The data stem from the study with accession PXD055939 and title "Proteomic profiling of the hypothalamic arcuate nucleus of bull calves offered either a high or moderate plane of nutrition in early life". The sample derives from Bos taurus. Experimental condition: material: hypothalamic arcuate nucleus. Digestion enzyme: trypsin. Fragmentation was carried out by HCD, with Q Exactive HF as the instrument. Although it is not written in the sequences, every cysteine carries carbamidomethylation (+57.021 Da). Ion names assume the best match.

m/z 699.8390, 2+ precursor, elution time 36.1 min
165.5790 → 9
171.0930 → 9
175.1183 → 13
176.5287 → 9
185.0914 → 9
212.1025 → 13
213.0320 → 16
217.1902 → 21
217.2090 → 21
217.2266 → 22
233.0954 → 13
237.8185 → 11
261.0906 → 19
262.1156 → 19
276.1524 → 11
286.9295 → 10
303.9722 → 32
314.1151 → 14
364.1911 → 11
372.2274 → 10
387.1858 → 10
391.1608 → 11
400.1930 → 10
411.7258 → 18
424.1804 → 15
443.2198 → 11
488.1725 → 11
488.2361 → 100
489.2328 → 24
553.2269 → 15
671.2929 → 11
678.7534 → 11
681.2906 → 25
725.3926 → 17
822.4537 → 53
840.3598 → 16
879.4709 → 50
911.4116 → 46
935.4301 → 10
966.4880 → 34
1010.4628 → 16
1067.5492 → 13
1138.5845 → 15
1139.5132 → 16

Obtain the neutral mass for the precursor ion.
From (m/z − 1.00728) × 2 we get 1397.663 Da.

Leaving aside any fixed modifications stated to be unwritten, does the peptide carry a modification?
No reportable modification.

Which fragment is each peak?
175.12 = y(1); 725.39 = y(7); 822.45 = y(8); 411.73 = y(8)(2+); 879.47 = y(9); 966.49 = y(10); 1067.55 = y(11); 1138.58 = y(12); 261.09 = b(2); 314.12 = b(3)-18; 233.10 = a(2)

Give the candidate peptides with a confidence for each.
EMATSGPPPEGGLR [0.99]
Likely interfering peptide: FNEVAAQYSEDK, charge 2, m/z 700.82; its peaks: 391.16 = b(3); 911.41 = y(8); 1010.46 = b(9); 1139.51 = y(10)